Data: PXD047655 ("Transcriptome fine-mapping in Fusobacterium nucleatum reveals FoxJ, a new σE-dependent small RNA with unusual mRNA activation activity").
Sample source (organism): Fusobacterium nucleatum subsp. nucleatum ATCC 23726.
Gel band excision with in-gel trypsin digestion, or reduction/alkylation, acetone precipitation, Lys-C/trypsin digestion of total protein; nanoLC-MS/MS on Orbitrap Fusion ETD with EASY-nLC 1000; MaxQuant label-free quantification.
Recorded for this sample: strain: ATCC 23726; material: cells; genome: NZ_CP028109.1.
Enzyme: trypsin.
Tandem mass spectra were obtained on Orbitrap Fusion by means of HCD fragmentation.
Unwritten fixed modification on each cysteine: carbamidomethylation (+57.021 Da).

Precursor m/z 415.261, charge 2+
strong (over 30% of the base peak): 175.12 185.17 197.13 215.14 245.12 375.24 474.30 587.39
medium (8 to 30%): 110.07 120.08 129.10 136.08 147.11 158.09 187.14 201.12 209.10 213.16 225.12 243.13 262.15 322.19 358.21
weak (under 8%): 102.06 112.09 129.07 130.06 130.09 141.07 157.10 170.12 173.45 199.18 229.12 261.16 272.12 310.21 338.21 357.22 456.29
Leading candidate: ELIVISR
Estimated confidence: very high, 99%
Other possibilities: none in contention
Modifications: none
Chemical formula: C37H68N10O11
Calculated monoisotopic mass: 828.5069 Da
Cleavages seen: 5 of 6
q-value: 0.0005
Protein: Cell shape-determining protein MreC (mreC, D5RAW3)
Precursor neutral mass: 828.507 Da
Fragment ions: 102.06 = a1 | 112.09 = immonium R-NH3 | 158.09 = y1-NH3 | 175.12 = y1 | 185.17 = IV-CO internal | 201.12 = IS internal | 213.16 = IV internal | 215.14 = a2 | 225.12 = b2-H2O | 243.13 = b2 | 245.12 = y2-NH3 | 262.15 = y2 | 338.21 = b3-H2O | 357.22 = y3-H2O | 358.21 = y3-NH3 | 375.24 = y3 | 456.29 = y4-H2O | 474.30 = y4 | 587.39 = y5